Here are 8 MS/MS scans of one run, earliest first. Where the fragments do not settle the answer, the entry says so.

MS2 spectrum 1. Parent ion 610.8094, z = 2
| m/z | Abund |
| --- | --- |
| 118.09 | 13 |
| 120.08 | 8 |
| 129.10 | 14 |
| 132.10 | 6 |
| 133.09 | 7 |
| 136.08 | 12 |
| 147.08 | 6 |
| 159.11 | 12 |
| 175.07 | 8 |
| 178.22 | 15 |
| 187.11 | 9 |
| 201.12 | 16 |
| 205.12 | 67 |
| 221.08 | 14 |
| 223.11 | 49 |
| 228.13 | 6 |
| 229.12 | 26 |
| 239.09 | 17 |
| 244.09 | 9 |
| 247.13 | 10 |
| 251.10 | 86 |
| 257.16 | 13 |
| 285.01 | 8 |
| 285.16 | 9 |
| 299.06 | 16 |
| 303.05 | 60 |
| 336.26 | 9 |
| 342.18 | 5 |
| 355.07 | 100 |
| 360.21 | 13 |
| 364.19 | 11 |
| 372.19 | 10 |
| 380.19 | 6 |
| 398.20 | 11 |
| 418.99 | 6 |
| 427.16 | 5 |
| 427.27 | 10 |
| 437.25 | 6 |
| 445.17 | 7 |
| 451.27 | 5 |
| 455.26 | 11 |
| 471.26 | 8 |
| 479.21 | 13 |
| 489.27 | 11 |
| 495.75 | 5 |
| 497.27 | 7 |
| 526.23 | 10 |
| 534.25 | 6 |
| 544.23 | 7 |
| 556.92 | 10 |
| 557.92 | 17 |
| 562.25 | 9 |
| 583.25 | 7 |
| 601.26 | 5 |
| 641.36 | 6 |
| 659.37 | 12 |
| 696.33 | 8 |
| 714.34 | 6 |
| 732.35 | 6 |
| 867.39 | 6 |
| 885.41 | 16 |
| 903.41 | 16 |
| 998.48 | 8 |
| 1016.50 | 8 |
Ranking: unidentified

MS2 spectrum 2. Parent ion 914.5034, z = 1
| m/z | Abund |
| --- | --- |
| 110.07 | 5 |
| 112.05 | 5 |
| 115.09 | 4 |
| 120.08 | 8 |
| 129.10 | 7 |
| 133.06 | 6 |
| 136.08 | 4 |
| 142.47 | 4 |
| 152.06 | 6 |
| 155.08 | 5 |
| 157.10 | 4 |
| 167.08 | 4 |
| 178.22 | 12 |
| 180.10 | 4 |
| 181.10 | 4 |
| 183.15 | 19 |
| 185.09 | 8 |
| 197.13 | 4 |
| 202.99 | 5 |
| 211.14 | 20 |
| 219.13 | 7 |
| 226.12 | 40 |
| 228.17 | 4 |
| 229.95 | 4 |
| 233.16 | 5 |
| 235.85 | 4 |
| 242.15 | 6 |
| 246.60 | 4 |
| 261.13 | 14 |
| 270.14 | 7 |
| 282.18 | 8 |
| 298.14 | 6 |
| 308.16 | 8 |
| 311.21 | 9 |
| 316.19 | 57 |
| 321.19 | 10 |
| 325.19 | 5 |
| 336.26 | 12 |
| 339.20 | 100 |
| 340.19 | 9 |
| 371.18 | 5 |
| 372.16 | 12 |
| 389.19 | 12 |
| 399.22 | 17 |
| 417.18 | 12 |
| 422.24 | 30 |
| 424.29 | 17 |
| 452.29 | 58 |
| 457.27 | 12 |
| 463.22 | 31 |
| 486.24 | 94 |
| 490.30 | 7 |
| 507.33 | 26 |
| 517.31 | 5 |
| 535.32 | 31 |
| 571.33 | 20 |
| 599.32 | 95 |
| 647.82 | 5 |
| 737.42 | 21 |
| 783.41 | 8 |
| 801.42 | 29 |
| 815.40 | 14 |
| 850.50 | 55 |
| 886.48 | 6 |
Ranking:
- IPQIM[Oxidation]PSI - high
Matched intensity: 72%
Residues the ladder does not order: none
Annotation:
219.13  y(2) +SI
316.19  y(3) +P
463.22  y(4) +M[Oxidation]
801.42  y(7) +PQI
211.14  b(2) +IP
339.20  b(3) +Q
452.29  b(4) +I
599.32  b(5) +M[Oxidation]
783.41  b(7) +PS
399.22  y(4)-CH4SO
737.42  y(7)-CH4SO
535.32  b(5)-CH4SO
183.15  a(2)
311.21  a(3)
424.29  a(4)
571.33  a(5)
850.50  precursor-CH4SO
157.10  PS-CO internal
167.08  PS-H2O internal
185.09  PS internal
226.12  PQ internal
242.15  QI internal
261.13  IM[Oxidation] internal
389.19  QIM[Oxidation] internal
486.24  PQIM[Oxidation] internal

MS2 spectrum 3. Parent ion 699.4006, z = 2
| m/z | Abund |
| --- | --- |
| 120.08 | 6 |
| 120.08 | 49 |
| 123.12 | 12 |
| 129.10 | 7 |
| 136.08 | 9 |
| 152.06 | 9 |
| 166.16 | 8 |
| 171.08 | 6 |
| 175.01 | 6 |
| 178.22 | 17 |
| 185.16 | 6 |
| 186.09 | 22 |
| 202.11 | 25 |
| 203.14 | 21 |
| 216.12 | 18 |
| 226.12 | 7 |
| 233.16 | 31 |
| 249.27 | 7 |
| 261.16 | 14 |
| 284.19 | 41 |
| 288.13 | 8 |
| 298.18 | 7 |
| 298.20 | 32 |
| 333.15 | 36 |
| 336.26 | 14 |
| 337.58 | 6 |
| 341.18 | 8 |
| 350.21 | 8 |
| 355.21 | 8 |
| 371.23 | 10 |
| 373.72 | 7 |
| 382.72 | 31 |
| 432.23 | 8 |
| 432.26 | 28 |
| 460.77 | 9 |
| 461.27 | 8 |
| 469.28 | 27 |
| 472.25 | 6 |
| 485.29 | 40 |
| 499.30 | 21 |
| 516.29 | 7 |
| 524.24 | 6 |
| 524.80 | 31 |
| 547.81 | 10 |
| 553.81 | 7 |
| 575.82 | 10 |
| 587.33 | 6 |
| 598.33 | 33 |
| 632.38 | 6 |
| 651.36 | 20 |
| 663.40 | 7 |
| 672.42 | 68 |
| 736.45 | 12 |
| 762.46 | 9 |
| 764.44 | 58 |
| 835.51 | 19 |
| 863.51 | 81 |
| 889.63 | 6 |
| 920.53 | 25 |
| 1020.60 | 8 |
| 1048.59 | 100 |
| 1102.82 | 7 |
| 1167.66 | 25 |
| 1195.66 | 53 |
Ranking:
- TPRAPQLVGQFIA - high
Matched intensity: 59%
Residues the ladder does not order: T1-R3, A4-Q6, I12-A13
Annotation:
203.14  y(2) +IA
350.21  y(3) +F
355.21  b(3) +TPR
651.36  b(6) +APQ
764.44  b(7) +L
382.72  b(7)++
863.51  b(8) +V
432.26  b(8)++
920.53  b(9) +G
460.77  b(9)++
1048.59  b(10) +Q
524.80  b(10)++
1195.66  b(11) +F
598.33  b(11)++
373.72  b(7)-H2O++
736.45  a(7)
835.51  a(8)
1020.60  a(10)
1167.66  a(11)
186.09  GQ internal
226.12  PQ internal
233.16  FI-CO internal
261.16  FI internal
333.15  GQF internal
120.08  immonium F

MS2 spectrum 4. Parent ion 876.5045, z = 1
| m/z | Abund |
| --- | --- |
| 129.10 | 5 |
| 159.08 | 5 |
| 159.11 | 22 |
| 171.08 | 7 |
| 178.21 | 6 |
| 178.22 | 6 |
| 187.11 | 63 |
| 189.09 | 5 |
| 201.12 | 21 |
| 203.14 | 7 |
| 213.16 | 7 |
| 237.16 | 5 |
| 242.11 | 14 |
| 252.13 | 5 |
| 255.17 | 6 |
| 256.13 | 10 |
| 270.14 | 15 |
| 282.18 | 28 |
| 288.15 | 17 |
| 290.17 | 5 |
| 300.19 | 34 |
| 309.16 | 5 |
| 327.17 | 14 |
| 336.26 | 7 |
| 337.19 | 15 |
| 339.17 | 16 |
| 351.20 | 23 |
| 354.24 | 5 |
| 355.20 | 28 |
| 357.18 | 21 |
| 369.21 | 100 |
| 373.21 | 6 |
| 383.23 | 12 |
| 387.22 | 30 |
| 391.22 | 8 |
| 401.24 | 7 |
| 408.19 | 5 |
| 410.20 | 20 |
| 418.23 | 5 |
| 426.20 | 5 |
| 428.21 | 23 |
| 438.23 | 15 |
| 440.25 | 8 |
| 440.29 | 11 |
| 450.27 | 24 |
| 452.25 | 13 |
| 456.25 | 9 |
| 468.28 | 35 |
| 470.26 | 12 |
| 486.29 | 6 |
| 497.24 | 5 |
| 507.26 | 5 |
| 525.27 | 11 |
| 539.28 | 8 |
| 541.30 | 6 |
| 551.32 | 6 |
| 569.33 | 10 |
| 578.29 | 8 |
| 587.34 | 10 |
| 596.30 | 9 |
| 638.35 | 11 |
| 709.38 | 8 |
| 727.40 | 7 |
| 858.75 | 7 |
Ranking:
- SVISVTSAL - very high
Matched intensity: 43%
Residues the ladder does not order: S1-V2, A8-L9
Annotation:
203.14  y(2) +AL
290.17  y(3) +S
391.22  y(4) +T
187.11  b(2) +SV
300.19  b(3) +I
387.22  b(4) +S
486.29  b(5) +V
587.34  b(6) +T
373.21  y(4)-H2O
369.21  b(4)-H2O
468.28  b(5)-H2O
569.33  b(6)-H2O
727.40  b(8)-H2O
159.11  a(2)
270.14  SVT-H2O internal
288.15  SVT internal
401.24  ISVT internal

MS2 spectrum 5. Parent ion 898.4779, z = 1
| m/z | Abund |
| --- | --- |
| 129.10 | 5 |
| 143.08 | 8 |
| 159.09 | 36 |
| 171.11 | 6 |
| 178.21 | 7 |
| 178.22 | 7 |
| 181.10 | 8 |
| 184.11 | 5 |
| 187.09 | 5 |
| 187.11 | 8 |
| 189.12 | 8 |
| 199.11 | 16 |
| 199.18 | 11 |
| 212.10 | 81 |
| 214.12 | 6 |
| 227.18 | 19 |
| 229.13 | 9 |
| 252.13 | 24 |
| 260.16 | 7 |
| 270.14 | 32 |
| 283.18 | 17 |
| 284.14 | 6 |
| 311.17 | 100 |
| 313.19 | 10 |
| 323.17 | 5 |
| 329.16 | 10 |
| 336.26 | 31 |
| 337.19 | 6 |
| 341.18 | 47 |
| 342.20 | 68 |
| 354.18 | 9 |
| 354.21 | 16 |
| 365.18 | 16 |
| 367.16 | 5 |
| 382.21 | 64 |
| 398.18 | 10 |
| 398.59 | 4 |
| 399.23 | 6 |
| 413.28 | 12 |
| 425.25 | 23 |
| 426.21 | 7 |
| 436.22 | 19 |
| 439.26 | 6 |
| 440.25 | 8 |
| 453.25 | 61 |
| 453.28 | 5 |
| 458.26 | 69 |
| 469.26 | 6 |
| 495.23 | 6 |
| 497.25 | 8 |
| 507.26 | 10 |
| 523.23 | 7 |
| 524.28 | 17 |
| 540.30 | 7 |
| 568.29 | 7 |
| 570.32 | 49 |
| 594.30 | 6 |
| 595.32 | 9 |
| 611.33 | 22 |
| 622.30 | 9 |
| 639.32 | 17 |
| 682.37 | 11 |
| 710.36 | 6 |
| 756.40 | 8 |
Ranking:
- AAWPNVAAV - high
Matched intensity: 17%
Residues the ladder does not order: N5-V6, A8-V9
Annotation:
189.12  y(2) +AV
260.16  y(3) +A
570.32  y(6) +PNV
756.40  y(7) +W
143.08  b(2) +AA
329.16  b(3) +W
426.21  b(4) +P
639.32  b(6) +NV
710.36  b(7) +A
171.11  y(2)-H2O
523.23  b(5)-NH3
622.30  b(6)-NH3
611.33  a(6)
159.09  immonium W

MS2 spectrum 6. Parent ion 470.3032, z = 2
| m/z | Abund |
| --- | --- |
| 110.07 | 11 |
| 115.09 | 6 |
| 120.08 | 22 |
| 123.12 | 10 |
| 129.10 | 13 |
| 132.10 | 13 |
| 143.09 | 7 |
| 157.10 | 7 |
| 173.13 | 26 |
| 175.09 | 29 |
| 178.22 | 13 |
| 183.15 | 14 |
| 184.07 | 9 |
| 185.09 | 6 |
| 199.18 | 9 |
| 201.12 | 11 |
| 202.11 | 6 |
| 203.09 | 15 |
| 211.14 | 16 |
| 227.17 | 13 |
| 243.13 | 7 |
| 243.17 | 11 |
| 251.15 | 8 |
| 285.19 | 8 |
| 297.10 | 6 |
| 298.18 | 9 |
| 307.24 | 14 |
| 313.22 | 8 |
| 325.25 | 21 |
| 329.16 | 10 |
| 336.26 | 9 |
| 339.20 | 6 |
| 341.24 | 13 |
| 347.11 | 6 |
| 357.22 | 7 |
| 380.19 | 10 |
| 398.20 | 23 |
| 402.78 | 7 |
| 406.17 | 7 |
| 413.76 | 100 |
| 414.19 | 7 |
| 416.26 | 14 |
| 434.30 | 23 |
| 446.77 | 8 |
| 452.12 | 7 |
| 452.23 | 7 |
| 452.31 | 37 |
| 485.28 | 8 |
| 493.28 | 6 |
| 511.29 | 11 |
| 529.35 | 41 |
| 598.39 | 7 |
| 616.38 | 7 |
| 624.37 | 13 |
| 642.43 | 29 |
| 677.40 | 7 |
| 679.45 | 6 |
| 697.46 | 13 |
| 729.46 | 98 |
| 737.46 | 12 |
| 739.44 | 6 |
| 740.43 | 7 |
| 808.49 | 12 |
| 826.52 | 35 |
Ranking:
- LPSILQRI - high
Matched intensity: 38%
Residues the ladder does not order: Q6-R7
Annotation:
132.10  y(1) +I
416.26  y(3) +QR
529.35  y(4) +L
642.43  y(5) +I
729.46  y(6) +S
826.52  y(7) +P
413.76  y(7)++
211.14  b(2) +LP
298.18  b(3) +S
183.15  a(2)

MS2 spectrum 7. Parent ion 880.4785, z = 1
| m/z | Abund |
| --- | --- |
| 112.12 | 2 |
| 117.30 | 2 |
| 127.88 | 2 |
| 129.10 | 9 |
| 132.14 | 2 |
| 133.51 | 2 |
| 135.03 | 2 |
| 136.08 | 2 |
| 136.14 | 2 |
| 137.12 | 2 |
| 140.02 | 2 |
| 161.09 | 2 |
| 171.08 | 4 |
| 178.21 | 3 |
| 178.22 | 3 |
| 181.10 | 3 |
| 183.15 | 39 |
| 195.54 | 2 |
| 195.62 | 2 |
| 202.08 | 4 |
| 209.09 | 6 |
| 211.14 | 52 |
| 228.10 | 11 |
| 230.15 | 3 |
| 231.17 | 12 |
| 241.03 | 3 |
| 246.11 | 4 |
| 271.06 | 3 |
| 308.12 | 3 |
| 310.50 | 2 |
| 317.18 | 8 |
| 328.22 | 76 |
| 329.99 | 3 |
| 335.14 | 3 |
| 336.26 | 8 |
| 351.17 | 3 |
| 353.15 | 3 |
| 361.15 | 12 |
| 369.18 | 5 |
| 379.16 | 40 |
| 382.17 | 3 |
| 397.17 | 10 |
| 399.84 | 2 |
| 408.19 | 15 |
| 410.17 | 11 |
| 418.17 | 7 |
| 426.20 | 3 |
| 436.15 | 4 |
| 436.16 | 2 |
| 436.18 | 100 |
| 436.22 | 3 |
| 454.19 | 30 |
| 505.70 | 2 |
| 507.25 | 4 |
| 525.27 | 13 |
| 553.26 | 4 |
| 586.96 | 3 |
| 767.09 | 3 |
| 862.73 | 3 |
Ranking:
- [Gln->pyro-Glu]-QPSTGVPLV - high
Matched intensity: 72%
Residues the ladder does not order: Q1-P2, S3-T4, L8-V9
Annotation:
231.17  y(2) +LV
328.22  y(3) +P
209.09  b(2) +[Gln->pyro-Glu]-QP
397.17  b(4) +ST
454.19  b(5) +G
553.26  b(6) +V
379.16  b(4)-H2O
436.18  b(5)-H2O
181.10  a(2)
369.18  a(4)
426.20  a(5)
525.27  a(6)
183.15  PL-CO internal
211.14  PL internal
228.10  STG-H2O internal
246.11  STG internal

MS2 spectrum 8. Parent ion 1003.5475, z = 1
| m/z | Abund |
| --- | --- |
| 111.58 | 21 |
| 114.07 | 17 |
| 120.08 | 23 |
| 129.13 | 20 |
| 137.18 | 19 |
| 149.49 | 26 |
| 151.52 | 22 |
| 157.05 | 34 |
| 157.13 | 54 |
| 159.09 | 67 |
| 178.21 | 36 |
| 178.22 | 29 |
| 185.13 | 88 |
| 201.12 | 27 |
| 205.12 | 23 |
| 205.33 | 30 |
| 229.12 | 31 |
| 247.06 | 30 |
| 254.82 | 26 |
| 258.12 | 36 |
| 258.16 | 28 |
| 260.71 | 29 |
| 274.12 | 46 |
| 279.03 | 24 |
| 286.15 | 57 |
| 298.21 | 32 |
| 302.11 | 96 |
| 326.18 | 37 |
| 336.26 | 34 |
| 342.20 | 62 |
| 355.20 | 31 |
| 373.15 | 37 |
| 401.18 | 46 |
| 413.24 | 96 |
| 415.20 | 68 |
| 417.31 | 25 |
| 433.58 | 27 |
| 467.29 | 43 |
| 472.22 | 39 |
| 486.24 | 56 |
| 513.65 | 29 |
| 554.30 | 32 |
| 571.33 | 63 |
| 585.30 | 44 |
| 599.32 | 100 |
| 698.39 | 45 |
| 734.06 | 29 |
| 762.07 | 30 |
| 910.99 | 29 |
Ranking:
- ALLDWVTSV - high
Matched intensity: 38%
Residues the ladder does not order: A1-L2, S8-V9
Annotation:
205.12  y(2) +SV
185.13  b(2) +AL
298.21  b(3) +L
413.24  b(4) +D
599.32  b(5) +W
698.39  b(6) +V
157.13  a(2)
571.33  a(5)
342.20  LLD internal
401.18  DWV internal
415.20  LDW internal
159.09  immonium W

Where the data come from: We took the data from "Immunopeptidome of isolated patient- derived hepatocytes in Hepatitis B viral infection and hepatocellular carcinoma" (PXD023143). The sample analysed here came from Homo sapiens. The sample: extract: HLA-I bound peptides (immunoprecipitation). These are peptides measured without any protease digest. Instrument: Orbitrap Fusion Lumos; fragmentation: HCD.